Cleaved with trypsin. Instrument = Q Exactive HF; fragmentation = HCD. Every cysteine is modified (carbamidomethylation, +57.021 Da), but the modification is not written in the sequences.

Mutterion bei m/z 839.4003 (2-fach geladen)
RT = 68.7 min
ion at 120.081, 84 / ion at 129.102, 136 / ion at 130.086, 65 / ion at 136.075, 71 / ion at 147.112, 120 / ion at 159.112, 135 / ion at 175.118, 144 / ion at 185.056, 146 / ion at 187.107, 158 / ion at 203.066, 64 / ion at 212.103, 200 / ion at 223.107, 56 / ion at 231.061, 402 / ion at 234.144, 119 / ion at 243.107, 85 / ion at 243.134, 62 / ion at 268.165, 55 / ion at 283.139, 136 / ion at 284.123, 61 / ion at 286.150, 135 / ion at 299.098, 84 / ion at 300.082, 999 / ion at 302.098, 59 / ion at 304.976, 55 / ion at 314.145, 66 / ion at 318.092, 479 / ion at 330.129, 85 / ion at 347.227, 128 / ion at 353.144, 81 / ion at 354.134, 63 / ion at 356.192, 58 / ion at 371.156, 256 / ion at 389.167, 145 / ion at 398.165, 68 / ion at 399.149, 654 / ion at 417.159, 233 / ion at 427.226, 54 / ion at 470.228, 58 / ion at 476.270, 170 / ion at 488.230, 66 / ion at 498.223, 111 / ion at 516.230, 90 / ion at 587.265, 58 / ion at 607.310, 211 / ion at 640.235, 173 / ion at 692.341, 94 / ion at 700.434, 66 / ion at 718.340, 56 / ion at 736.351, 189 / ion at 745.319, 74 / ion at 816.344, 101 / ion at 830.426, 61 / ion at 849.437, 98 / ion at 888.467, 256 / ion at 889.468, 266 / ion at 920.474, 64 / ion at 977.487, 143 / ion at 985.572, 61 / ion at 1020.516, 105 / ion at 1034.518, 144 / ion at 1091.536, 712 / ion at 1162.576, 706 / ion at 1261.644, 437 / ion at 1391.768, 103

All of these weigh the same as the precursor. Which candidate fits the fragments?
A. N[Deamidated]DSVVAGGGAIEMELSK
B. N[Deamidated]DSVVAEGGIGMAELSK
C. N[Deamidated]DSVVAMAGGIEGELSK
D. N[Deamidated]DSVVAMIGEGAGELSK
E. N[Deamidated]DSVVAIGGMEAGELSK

Answer: A (N[Deamidated]DSVVAGGGAIEMELSK). Matching the b and y ions to the spectrum gives 18 for A, 12 for B, 13 for C, 12 for D and 12 for E.

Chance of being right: 99%
What each peak is: 147.112 = y1+, 234.144 = y2+, 347.227 = y3+, 476.270 = y4+, 607.310 = y5+, 736.351 = y6+, 849.437 = y7+, 920.474 = y8+, 977.487 = y9+, 1034.518 = y10+, 1091.536 = y11+, 1162.576 = y12+, 1261.644 = y13+, 231.061 = b2+, 318.092 = b3+, 417.159 = b4+, 516.230 = b5+, 587.265 = b6+, 129.102 = y1-H2O+, 130.086 = y1-NH3+, 718.340 = y6-H2O+, 300.082 = b3-H2O+, 399.149 = b4-H2O+, 498.223 = b5-H2O+, 203.066 = a2+, 389.167 = a4+, 488.230 = a5+, 159.112 = SV-CO internal, 187.107 = SV internal, 243.107 = AGGG internal, 243.134 = IE internal